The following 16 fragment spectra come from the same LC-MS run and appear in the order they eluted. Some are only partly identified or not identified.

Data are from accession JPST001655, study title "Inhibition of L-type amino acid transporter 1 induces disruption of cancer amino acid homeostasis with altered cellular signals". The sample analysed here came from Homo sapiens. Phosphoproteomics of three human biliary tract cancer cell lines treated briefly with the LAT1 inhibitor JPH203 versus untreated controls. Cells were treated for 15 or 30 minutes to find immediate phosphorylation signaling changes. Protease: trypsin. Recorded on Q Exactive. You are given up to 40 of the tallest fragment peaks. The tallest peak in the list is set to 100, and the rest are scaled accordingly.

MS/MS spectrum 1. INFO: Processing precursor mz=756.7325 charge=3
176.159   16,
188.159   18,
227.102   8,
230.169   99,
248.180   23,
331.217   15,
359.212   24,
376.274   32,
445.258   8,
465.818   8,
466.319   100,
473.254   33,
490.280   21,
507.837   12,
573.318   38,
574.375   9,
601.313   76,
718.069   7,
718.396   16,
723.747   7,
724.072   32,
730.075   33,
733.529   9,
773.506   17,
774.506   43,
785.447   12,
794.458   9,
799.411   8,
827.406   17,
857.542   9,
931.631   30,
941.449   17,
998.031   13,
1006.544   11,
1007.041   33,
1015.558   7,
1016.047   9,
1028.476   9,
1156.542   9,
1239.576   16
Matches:
1. (+229.16)-ENQPENSQT(+79.97)PTK(+229.16)K(+229.16), 99%
Modified residues: a TMT 6/10/11-plex tag on the N-terminus, phosphorylation on T9, a TMT 6/10/11-plex tag on K12 and a TMT 6/10/11-plex tag on K13; Elemental formula: C85[13C]12H162N22[15N]3O34P; Mass error: -0.5 ppm; Protein's organism: Homo sapiens
Peak labels:
  227.10 int. PE
  230.17 cleaved tag
  331.22 a1
  359.21 b1
  376.27 y1
  445.26 a2
  466.32 y4(2+)
  473.25 b2
  507.84 y5-98(2+)
  573.32 a3
  601.31 b3
  724.07 prec-98(3+)
  733.53 y2
  785.45 y10-98(2+)
  799.41 a5
  827.41 b5
  931.63 y4
  941.45 b6
  1028.48 b7
  1156.54 b8
  1239.58 b9-98

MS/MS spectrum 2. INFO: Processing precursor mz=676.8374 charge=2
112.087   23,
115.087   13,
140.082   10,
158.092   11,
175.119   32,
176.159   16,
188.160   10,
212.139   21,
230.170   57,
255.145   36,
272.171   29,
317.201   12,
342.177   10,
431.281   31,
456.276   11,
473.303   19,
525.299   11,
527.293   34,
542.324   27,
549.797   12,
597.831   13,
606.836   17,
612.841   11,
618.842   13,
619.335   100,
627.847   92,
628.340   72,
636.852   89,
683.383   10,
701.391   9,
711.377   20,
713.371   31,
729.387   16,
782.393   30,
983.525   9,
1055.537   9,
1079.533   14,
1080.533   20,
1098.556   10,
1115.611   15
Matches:
1. (+229.16)-SRS(+79.97)WPASPR, 99%
Modified residues: a TMT 6/10/11-plex tag on the N-terminus and phosphorylation on S3; Elemental formula: C53[13C]4H91N17[15N]O18P; Mass error: +0.1 ppm; Protein's organism: Homo sapiens
Peak labels:
  112.09 Imm-R-17
  158.09 y1-17
  175.12 y1
  230.17 cleaved tag
  255.15 y2-17
  272.17 y2
  317.20 b1
  342.18 y3-17
  456.28 b2-17
  473.30 b2
  527.29 y5
  542.32 b3-98
  627.85 prec-98(2+)
  713.37 y6
  782.39 y7-98
  983.53 b7-98

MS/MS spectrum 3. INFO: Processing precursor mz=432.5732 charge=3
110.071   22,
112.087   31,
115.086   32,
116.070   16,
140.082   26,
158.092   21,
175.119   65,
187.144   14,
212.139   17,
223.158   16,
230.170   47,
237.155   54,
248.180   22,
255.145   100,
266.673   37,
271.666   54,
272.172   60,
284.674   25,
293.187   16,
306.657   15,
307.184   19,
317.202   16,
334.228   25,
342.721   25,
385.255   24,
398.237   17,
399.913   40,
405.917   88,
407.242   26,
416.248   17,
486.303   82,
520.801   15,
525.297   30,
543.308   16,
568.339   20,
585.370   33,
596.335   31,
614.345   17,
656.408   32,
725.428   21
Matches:
1. (+229.16)-SRS(+79.97)AVTLPR, 99%
Modified residues: a TMT 6/10/11-plex tag on the N-terminus and phosphorylation on S3; Elemental formula: C49[13C]4H96N16[15N]O18P; Mass error: +1.3 ppm; Protein's organism: Homo sapiens
Peak labels:
  112.09 Imm-R-17
  158.09 y1-17
  175.12 y1
  230.17 cleaved tag
  237.16 b2(2+)
  255.15 y2-17
  271.67 b3-98(2+)
  272.17 y2
  284.67 y5-17(2+)
  293.19 y5(2+)
  307.18 b4-98(2+)
  317.20 b1
  385.26 y3
  399.91 prec-98(3+)
  407.24 b6-98(2+)
  486.30 y4
  568.34 y5-17
  585.37 y5
  656.41 y6
  725.43 y7-98

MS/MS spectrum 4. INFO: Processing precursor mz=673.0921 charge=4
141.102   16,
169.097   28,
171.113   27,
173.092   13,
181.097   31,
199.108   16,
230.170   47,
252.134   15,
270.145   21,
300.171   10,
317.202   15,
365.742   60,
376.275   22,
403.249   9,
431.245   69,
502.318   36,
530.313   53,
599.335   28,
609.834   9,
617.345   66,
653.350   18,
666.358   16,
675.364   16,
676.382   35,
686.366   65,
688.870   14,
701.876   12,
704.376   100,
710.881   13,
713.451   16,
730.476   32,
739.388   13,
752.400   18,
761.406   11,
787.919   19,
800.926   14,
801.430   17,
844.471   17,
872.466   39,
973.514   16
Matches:
1. (+229.16)-SNVSSPATPTASS(+79.97)SSSTTPTRK(+229.16), 20%
2. (+229.16)-SNVSSPATPTASSS(+79.97)SSTTPTRK(+229.16), 15%
3. (+229.16)-SNVSSPATPTAS(+79.97)SSSSTTPTRK(+229.16), 15%
4. (+229.16)-SNVSSPATPTASSSS(+79.97)STTPTRK(+229.16), 15%
Peak labels, assuming the first:
  141.10 int. PA-28
  169.10 int. PA
  171.11 int. TP-28
  173.09 int. AT
  181.10 int. TP-18
  199.11 int. TP
  230.17 cleaved tag
  252.13 int. PAT-18
  270.15 int. PAT
  317.20 b1
  365.74 y4(2+)
  376.28 y1
  403.25 a2
  431.25 b2
  502.32 a3
  530.31 b3
  599.34 b4-18
  617.35 b4
  675.36 y11-98(2+)
  676.38 a5
  686.37 b5-18
  704.38 b5
  710.88 y12-98(2+)
  713.45 y4-17
  730.48 y4
  761.41 y13-98(2+)
  801.43 b6
  844.47 a7
  872.47 b7
  973.51 b8

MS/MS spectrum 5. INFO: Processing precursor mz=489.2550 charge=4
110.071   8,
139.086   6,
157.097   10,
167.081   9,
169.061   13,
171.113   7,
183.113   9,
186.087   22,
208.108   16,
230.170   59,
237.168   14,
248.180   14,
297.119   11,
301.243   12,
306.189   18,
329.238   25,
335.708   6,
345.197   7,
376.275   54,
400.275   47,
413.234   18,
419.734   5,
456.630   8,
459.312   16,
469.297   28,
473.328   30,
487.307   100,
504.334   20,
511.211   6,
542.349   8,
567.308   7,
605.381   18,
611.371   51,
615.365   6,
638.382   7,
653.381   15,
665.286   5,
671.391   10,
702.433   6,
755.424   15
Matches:
1. (+229.16)-VASPSQGQVGSSS(+79.97)PK(+229.16), 70%
2. (+229.16)-VASPSQGQVGS(+79.97)SSPK(+229.16), 10%
3. (+229.16)-VASPS(+79.97)QGQVGSSSPK(+229.16), 10%
4. (+229.16)-VASPSQGQVGSS(+79.97)SPK(+229.16), 5%
Protein's organism: Homo sapiens
Peak labels, assuming the first:
  157.10 int. VG
  186.09 int. QG
  230.17 cleaved tag
  237.17 y2(2+)
  301.24 a1
  329.24 b1
  376.28 y1
  400.28 b2
  459.31 a3
  469.30 b3-18
  473.33 y2
  487.31 b3
  542.35 y3-98
  653.38 b5-18
  671.39 b5

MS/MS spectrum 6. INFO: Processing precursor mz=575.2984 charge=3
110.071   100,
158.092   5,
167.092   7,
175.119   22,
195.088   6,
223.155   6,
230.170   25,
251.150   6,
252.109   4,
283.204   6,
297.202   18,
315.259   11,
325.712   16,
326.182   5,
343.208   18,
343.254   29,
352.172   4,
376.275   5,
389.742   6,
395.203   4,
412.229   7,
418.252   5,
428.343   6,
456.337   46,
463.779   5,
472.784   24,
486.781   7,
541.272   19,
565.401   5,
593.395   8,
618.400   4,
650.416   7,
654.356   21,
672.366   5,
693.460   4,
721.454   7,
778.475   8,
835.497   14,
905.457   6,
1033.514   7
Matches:
1. (+229.16)-LLHGAGGHLES(+79.97)PAR, 99%
Modified residues: a TMT 6/10/11-plex tag on the N-terminus and phosphorylation on S11; Elemental formula: C69[13C]4H120N22[15N]O23P; Mass error: -2.1 ppm; Protein's organism: Homo sapiens
Peak labels:
  110.07 Imm-H
  158.09 y1-17
  167.09 int. HG-28
  175.12 y1
  195.09 int. HG
  223.16 int. LH-28
  230.17 cleaved tag
  251.15 int. LH
  252.11 int. GGH
  297.20 b3(2+)
  315.26 a1
  325.71 b4(2+)
  326.18 y3-17
  343.21 y3
  343.25 b1
  389.74 b6(2+)
  412.23 y4-98
  418.25 b7(2+)
  428.34 a2
  456.34 b2
  486.78 b8(2+)
  541.27 y5-98
  565.40 a3
  593.40 b3
  650.42 b4
  654.36 y6-98
  693.46 a5
  721.45 b5
  778.48 b6
  835.50 b7
  905.46 y9-98
  1033.51 y11-98

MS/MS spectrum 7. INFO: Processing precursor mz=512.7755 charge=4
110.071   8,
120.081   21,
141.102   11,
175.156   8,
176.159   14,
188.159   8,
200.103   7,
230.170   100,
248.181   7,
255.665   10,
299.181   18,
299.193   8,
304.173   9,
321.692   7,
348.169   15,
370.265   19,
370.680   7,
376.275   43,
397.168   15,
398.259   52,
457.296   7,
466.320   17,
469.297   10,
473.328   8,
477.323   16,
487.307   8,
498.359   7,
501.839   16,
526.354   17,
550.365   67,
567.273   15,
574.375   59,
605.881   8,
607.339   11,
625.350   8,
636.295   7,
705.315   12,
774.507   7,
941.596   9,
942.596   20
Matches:
1. (+229.16)-S(+79.97)VAS(+79.97)SQPAK(+229.16)PTK(+229.16), 75%
2. (+229.16)-S(+79.97)VASS(+79.97)QPAK(+229.16)PTK(+229.16), 20%
Protein's organism: Homo sapiens
Peak labels, assuming the first:
  230.17 cleaved tag
  376.28 y1
  397.17 b1
  398.26 b2-98
  466.32 y4(2+)
  469.30 b3-98
  477.32 y2
  501.84 y5(2+)
  526.35 int. PAK(+229.16)
  550.37 y6(2+)
  567.27 b3
  574.38 y3
  605.88 y7-17(2+)
  636.30 b4-98

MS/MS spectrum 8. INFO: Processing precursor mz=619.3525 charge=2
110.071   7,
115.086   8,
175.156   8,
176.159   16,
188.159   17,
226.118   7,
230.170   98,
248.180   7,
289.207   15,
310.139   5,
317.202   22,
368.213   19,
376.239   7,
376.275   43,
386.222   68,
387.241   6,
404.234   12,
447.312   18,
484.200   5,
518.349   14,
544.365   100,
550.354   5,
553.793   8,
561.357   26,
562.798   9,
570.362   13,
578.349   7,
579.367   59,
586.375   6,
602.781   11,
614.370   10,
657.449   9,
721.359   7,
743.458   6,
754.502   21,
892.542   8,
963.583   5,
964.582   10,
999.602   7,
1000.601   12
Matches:
1. (+229.16)-SS(+79.97)PLPAK(+229.16), 99%
Modified residues: a TMT 6/10/11-plex tag on the N-terminus, phosphorylation on S2 and a TMT 6/10/11-plex tag on K7; Elemental formula: C47[13C]8H95N10[15N]2O17P; Mass error: +1.6 ppm; Protein's organism: Homo sapiens
Peak labels:
  230.17 cleaved tag
  289.21 a1
  317.20 b1
  376.28 y1
  386.22 b2-98
  447.31 y2
  484.20 b2
  544.37 y3
  570.36 prec-98(2+)
  657.45 y4
  754.50 y5

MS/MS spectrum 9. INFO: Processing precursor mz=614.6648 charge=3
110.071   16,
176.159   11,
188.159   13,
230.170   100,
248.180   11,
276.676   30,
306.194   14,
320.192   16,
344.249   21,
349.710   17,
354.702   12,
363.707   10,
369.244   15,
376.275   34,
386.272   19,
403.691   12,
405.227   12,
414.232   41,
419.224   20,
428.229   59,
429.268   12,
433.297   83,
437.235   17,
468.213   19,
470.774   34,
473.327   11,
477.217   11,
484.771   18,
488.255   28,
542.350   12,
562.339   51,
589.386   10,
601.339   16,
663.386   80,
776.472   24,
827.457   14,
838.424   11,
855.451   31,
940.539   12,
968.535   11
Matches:
1. (+229.16)-RPS(+79.97)SSEIITEGK(+229.16), 85%
2. (+229.16)-RPSS(+79.97)SEIITEGK(+229.16), 10%
Modified residues: a TMT 6/10/11-plex tag on the N-terminus, phosphorylation on S3 and a TMT 6/10/11-plex tag on K12; Elemental formula: C70[13C]8H135N18[15N]2O28P; Mass error: +1.3 ppm; Protein's organism: Homo sapiens
Peak labels, assuming the first:
  230.17 cleaved tag
  276.68 b3-98(2+)
  320.19 b4-98(2+)
  363.71 b5-98(2+)
  376.28 y1
  386.27 b1
  403.69 b5-18(2+)
  428.23 b6-98(2+)
  433.30 y2
  468.21 b6-18(2+)
  477.22 b6(2+)
  484.77 b7-98(2+)
  562.34 y3
  663.39 y4
  776.47 y5
  855.45 b6-98
  968.54 b7-98

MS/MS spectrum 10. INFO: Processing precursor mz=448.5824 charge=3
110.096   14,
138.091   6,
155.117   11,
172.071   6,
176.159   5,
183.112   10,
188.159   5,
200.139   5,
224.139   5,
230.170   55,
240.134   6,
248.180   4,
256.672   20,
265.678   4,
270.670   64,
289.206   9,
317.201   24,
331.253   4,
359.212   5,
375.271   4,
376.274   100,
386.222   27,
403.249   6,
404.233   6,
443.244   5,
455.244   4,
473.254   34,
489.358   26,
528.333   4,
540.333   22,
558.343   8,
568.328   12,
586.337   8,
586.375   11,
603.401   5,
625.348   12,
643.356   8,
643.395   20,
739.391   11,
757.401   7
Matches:
1. (+229.16)-SSS(+79.97)LGNLK(+229.16), 90%
2. (+229.16)-SS(+79.97)SLGNLK(+229.16), 10%
Modified residues: a TMT 6/10/11-plex tag on the N-terminus, phosphorylation on S3 and a TMT 6/10/11-plex tag on K8; Elemental formula: C49[13C]8H101N12[15N]2O20P; Mass error: -0.7 ppm; Protein's organism: Homo sapiens
Peak labels, assuming the first:
  172.07 int. GN
  230.17 cleaved tag
  289.21 a1
  317.20 b1
  376.27 y1
  386.22 b2-18
  404.23 b2
  473.25 b3-98
  489.36 y2
  586.34 b4-98
  586.38 y3-17
  603.40 y3
  643.36 b5-98
  643.40 y4-17
  757.40 b6-98

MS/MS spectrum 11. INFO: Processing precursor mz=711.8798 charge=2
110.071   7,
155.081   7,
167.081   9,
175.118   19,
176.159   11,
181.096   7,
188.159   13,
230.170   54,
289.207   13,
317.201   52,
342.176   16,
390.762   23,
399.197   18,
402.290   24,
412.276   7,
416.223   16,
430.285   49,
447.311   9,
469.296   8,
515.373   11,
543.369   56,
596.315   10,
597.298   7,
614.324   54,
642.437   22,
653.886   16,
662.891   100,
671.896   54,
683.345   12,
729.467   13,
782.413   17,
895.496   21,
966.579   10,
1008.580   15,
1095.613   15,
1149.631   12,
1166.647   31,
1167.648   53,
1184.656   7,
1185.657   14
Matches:
1. (+229.16)-SILVS(+79.97)PTGPSR, 95%
Modified residues: a TMT 6/10/11-plex tag on the N-terminus and phosphorylation on S5; Elemental formula: C56[13C]4H105N15[15N]O21P; Mass error: -2.2 ppm; Protein's organism: Homo sapiens
Peak labels:
  155.08 int. GP
  175.12 y1
  230.17 cleaved tag
  289.21 a1
  317.20 b1
  342.18 y3-17
  399.20 y4-17
  402.29 a2
  412.28 b2-18
  416.22 y4
  430.29 b2
  515.37 a3
  543.37 b3
  596.32 y6-18
  597.30 y6-17
  614.32 y6
  642.44 b4
  662.89 prec-98(2+)
  683.35 y7-98
  782.41 y8-98
  895.50 y9-98
  966.58 b8-98
  1008.58 y10-98

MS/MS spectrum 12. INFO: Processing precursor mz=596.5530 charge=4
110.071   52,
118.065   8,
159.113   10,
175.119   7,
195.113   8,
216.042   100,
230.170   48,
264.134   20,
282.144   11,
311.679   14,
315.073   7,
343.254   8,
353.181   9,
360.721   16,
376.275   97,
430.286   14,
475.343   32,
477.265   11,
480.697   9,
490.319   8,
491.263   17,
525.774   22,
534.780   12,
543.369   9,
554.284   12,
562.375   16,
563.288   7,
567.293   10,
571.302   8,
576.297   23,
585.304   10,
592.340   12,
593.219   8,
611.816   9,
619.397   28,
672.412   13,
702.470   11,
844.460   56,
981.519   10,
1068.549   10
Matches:
1. (+229.16)-LSLEGDHST(+79.97)PPSAYGSVK(+229.16), 65%
2. (+229.16)-LSLEGDHSTPPS(+79.97)AYGSVK(+229.16), 20%
3. (+229.16)-LSLEGDHSTPPSAY(+79.97)GSVK(+229.16), 10%
Peak labels, assuming the first:
  110.07 Imm-H
  195.11 int. PP
  230.17 cleaved tag
  264.13 int. PPS-18
  282.14 int. PPS
  343.25 b1
  353.18 int. PPSA
  376.28 y1
  430.29 b2
  475.34 y2
  491.26 b7(2+)
  525.77 b8-18(2+)
  534.78 b8(2+)
  543.37 b3
  562.38 y3
  576.30 b9-98(2+)
  619.40 y4
  672.41 b4
  844.46 b6
  981.52 b7
  1068.55 b8

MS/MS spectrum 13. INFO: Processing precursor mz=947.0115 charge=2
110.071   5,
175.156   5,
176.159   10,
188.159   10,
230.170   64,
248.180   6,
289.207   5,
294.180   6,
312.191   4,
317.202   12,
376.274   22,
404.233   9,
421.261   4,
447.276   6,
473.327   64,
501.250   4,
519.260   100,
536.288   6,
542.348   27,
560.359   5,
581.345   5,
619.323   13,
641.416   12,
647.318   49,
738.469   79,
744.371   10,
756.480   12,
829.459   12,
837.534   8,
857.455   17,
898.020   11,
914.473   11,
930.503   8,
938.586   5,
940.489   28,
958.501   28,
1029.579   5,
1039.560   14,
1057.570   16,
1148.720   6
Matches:
1. (+229.16)-SSDQPLTVPVS(+79.97)PK(+229.16), 99%
Modified residues: a TMT 6/10/11-plex tag on the N-terminus, phosphorylation on S11 and a TMT 6/10/11-plex tag on K13; Elemental formula: C75[13C]8H140N17[15N]2O28P; Mass error: +1.2 ppm; Protein's organism: Homo sapiens
Peak labels:
  230.17 cleaved tag
  289.21 a1
  294.18 int. PLT-18
  312.19 int. PLT
  317.20 b1
  376.27 y1
  404.23 b2
  473.33 y2
  501.25 b3-18
  519.26 b3
  542.35 y3-98
  619.32 a4
  641.42 y4-98
  647.32 b4
  738.47 y5-98
  744.37 b5
  829.46 a6
  837.53 y6-98
  857.46 b6
  898.02 prec-98(2+)
  930.50 a7
  938.59 y7-98
  940.49 b7-18
  958.50 b7
  1029.58 a8
  1039.56 b8-18
  1057.57 b8
  1148.72 y9-98

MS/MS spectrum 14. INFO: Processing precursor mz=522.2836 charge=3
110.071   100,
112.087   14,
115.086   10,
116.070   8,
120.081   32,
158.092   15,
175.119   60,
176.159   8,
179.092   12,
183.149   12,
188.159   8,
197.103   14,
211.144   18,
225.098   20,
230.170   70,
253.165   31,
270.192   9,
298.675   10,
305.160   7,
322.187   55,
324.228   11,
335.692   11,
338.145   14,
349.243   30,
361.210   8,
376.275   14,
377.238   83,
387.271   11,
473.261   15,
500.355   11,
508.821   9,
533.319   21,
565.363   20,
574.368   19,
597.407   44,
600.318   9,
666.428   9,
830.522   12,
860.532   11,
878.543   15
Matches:
1. (+42.01)-ASHLRPPS(+79.97)PLLVR, 99%
Modified residues: acetylation on the N-terminus and phosphorylation on S8; Elemental formula: C67H114N21O20P; Mass error: +0.2 ppm; Protein's organism: Homo sapiens
Peak labels:
  110.07 Imm-H
  112.09 Imm-R-17
  158.09 y1-17
  175.12 y1
  324.23 int. PLL
  338.15 b3
  387.27 y3
  500.36 y4
  508.82 y9-98(2+)
  565.36 y10-98(2+)
  597.41 y5
  666.43 y6-98
  860.53 y8-98

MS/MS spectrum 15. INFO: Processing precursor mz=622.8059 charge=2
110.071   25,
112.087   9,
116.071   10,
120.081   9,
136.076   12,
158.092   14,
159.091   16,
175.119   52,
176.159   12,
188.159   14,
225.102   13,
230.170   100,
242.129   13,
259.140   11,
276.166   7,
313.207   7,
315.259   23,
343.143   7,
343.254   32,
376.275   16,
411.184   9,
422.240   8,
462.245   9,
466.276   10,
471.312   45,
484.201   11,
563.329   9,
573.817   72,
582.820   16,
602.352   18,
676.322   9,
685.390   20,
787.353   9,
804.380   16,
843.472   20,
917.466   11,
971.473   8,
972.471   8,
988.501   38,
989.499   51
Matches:
1. (+229.16)-IQMT(+79.97)WTR, 99%
Modified residues: a TMT 6/10/11-plex tag on the N-terminus and phosphorylation on T4; Elemental formula: C49[13C]4H87N13[15N]O16PS; Mass error: -1.2 ppm; Protein's organism: Homo sapiens
Peak labels:
  112.09 Imm-R-17
  158.09 y1-17
  159.09 Imm-W
  175.12 y1
  230.17 cleaved tag
  259.14 y2-17
  276.17 y2
  315.26 a1
  343.25 b1
  462.25 y3
  471.31 b2
  573.82 prec-98(2+)
  602.35 b3
  676.32 y5-98
  685.39 b4-98
  804.38 y6-98

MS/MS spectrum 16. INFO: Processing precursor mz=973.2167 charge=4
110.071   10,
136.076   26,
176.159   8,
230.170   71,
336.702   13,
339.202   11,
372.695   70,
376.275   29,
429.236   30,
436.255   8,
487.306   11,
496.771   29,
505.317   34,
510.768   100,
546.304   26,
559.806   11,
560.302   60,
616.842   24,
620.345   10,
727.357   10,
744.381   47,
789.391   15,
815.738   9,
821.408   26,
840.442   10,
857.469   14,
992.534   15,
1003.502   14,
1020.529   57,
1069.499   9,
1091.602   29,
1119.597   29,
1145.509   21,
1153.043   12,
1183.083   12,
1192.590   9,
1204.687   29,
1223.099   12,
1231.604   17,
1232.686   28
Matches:
1. (+229.16)-RENDLYVLPPLQEEEK(+229.16)HS(+79.97)S(+79.97)EEEDEK(+229.16), 90%
Modified residues: a TMT 6/10/11-plex tag on the N-terminus, a TMT 6/10/11-plex tag on K16, phosphorylation on S18, phosphorylation on S19 and a TMT 6/10/11-plex tag on K25; Elemental formula: C153[13C]12H262N37[15N]3O63P2; Mass error: +1.6 ppm; Protein's organism: Homo sapiens
Peak labels:
  110.07 Imm-H
  136.08 Imm-Y
  230.17 cleaved tag
  339.20 int. PLQ
  372.70 b4(2+)
  376.28 y1
  429.24 b5(2+)
  436.26 int. PPLQ
  487.31 y2-18
  505.32 y2
  510.77 b6(2+)
  560.30 b7(2+)
  616.84 b8(2+)
  620.35 y3
  727.36 b4-17
  744.38 b4
  840.44 b5-17
  857.47 b5
  992.53 a6
  1003.50 b6-17
  1020.53 b6
  1091.60 a7
  1119.60 b7
  1204.69 a8
  1232.69 b8